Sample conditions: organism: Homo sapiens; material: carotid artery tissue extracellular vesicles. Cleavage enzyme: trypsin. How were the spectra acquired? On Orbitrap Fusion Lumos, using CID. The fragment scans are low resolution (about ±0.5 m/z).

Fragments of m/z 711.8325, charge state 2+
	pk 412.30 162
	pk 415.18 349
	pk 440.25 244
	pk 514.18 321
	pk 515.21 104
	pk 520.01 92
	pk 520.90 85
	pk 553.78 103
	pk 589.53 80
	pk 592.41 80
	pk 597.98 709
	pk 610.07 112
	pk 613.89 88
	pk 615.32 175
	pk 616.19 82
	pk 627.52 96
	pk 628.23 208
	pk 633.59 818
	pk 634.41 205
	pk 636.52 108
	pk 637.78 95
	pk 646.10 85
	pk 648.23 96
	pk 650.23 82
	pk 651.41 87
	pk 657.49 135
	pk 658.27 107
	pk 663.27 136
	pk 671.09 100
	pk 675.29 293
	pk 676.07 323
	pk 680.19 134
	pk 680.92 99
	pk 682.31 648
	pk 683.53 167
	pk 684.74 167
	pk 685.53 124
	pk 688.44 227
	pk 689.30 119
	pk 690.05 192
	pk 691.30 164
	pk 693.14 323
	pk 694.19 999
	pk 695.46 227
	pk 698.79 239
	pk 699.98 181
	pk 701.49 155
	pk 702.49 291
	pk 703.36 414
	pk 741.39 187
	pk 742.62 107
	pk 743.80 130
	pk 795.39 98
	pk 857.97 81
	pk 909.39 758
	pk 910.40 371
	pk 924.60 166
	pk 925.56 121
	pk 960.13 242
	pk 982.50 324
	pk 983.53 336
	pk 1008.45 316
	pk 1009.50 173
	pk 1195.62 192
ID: DLWVNIDQM[Dioxidation]EK [85%]
PTMs: dioxidation on M9; Elemental formula: C61H95N15O22S; Error: +0.5 ppm; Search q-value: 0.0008; Protein match: Plexin domain-containing protein 2 (PLXDC2, Q6UX71); Residues: 130-140; Taxon: Homo sapiens; Measured neutral mass: 1421.650 Da; Order not shown by the fragments: D1-L2, D7-K11
Fragment ions:
682.31: y5
795.39: y6
909.39: y7
1008.45: y8
597.98: y9++
415.18: b3
514.18: b4
628.23: b5
741.39: b6
515.21: b4 isotope
910.40: y7 isotope
1009.50: y8 isotope